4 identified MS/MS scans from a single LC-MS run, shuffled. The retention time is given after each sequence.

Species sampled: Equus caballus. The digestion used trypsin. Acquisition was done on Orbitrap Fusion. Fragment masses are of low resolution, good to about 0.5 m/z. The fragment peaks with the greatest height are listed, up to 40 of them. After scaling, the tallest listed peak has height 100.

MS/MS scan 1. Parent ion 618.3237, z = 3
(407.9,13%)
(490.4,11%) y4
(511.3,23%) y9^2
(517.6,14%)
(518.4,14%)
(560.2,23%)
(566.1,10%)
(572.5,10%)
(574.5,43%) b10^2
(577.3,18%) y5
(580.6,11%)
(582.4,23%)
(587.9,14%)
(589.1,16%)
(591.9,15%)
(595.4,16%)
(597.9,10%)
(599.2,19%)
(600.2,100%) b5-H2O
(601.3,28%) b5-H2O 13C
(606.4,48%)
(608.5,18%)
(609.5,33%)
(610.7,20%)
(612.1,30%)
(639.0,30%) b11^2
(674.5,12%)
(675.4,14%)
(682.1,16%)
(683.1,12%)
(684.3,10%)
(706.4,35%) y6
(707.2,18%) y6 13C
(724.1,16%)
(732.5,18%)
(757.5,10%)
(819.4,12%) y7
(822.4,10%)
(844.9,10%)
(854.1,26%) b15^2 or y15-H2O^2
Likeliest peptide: KTM[Oxidation]QLTISDLESTLEK, 99%
Retention time: 34.1 min

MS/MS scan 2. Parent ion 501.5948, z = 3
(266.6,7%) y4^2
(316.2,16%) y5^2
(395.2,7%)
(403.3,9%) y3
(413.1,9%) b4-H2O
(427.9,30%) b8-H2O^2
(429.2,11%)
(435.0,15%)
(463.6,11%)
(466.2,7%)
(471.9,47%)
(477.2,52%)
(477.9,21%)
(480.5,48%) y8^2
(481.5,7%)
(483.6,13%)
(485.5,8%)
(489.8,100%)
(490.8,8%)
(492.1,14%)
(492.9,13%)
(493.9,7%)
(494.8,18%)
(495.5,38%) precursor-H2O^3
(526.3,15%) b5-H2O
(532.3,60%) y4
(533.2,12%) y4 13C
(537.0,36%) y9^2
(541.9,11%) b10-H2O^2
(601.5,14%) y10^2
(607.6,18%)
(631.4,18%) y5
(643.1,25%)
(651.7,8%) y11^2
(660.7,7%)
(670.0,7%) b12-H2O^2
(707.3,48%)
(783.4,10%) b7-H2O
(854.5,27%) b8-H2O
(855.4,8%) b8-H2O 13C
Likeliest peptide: EATELKEAVEQQK, 99%
Retention time: 13.2 min

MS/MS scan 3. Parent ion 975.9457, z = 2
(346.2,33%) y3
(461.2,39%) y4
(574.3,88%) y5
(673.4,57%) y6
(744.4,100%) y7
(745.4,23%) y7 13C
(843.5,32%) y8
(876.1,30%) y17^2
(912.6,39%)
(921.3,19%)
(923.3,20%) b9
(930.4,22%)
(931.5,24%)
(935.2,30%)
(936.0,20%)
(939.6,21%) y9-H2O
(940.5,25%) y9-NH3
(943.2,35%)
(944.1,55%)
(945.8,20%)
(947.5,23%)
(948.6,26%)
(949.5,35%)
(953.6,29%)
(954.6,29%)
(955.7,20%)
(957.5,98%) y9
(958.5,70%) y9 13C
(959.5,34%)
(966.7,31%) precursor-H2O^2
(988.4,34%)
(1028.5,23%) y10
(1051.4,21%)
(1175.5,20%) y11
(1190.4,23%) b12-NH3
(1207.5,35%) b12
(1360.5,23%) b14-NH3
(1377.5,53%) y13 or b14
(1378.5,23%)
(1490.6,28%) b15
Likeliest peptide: SLGDNSSDM[Oxidation]ANVAVIDGNR, 99%
Retention time: 23.8 min

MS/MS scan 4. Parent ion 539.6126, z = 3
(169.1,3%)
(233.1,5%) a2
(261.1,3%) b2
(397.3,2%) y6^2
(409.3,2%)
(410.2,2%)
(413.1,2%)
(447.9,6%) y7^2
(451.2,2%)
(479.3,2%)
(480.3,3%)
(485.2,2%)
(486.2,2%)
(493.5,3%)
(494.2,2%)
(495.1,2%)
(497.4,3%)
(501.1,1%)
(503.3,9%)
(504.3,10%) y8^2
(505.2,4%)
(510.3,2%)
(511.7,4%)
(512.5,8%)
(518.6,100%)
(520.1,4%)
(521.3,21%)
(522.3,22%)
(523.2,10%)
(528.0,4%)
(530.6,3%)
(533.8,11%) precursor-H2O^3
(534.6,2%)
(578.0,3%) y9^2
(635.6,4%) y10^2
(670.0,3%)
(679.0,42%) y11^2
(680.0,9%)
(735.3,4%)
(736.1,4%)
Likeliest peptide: M[Oxidation]LSDFLTEELFKK, 99%
Retention time: 42.5 min